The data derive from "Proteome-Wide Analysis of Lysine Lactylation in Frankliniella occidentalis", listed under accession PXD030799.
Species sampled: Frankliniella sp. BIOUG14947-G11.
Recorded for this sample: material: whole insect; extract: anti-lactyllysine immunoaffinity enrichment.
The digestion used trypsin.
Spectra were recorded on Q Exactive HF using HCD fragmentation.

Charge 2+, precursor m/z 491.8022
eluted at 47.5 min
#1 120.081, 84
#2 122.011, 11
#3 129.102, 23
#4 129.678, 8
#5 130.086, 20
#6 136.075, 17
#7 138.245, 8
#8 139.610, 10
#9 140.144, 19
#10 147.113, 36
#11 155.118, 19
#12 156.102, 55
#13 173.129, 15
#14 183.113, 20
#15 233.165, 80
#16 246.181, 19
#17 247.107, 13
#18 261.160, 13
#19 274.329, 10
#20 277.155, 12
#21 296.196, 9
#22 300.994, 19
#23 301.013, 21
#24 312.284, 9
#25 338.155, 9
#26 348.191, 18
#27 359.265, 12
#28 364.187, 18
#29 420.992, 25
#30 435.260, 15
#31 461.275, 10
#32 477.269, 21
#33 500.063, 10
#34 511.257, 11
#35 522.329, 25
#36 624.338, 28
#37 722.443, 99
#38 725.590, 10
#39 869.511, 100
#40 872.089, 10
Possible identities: {"LFK[+72.0211]YLVK": "90%"}
Modified residues: lactylation on K3
Formula: C50H79N9O11
Theoretical neutral mass: 981.5899 Da
Mass error: -0.1 ppm
Intensity explained: 68%
Backbone bonds with an ion: 6 of 6
Measured neutral mass: 981.590 Da
Order taken from the database: none
Annotation: [(120.081, "imm(F)"), (129.102, "y1-H2O"), (130.086, "y1-NH3"), (136.075, "imm(Y)"), (147.113, "y1"), (233.165, "a2"), (246.181, "y2"), (261.160, "b2"), (277.155, "int. YL"), (348.191, "int. FK[+72.0211]"), (359.265, "y3"), (364.187, "int. K[+72.0211]Y"), (435.260, "y6²⁺"), (461.275, "b3"), (477.269, "int. K[+72.0211]YL"), (511.257, "int. FK[+72.0211]Y"), (522.329, "y4"), (624.338, "b4"), (722.443, "y5"), (869.511, "y6")]